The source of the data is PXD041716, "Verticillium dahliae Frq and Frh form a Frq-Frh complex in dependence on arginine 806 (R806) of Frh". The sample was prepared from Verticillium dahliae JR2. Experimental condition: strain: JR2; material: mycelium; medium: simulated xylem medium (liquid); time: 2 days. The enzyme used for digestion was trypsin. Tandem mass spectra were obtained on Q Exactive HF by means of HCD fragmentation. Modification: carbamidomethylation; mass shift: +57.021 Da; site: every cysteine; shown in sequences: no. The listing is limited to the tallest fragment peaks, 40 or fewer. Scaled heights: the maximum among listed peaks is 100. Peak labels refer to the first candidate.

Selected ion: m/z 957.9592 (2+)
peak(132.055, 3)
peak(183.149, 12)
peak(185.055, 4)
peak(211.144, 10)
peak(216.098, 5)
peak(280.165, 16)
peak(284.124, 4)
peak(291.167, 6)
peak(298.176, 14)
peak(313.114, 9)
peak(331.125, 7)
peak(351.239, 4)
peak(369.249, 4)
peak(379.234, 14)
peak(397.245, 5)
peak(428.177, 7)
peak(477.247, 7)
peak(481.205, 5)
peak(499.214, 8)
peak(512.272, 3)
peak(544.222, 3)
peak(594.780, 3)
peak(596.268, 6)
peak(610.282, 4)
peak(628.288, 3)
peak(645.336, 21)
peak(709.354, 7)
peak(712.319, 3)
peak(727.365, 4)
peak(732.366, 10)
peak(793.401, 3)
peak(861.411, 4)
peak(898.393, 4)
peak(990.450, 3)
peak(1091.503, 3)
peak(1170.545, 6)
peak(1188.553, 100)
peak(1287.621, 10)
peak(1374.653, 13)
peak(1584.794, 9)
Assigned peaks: 291.17 [y3], 477.25 [y4], 645.34 [y6], 732.37 [y7], 861.41 [y8], 990.45 [y9], 1091.50 [y10], 1188.55 [y11], 594.78 [y11^2+], 1287.62 [y12], 1374.65 [y13], 1584.79 [y15], 331.13 [b3], 428.18 [b4], 628.29 [b6], 727.37 [b7], 1170.55 [y11-H2O], 185.06 [b2-H2O], 313.11 [b3-H2O], 610.28 [b6-H2O], 709.35 [b7-H2O], 183.15 [PL-CO internal], 211.14 [PL internal], 216.10 [SQ internal], 280.17 [PLS-H2O internal], 298.18 [PLS internal], 397.25 [PLSV internal], 544.22 [PTEES internal]
Peptide: DSQPLSVPTEESPAWGSK, probability 99%
Formula: C83H127N21O31
Monoisotopic mass: 1913.9007 Da
Explained intensity: 83%
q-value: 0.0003
Measured neutral mass: 1913.904 Da
Stretches of unproven order: D1-Q3, P13-A14, G16-K18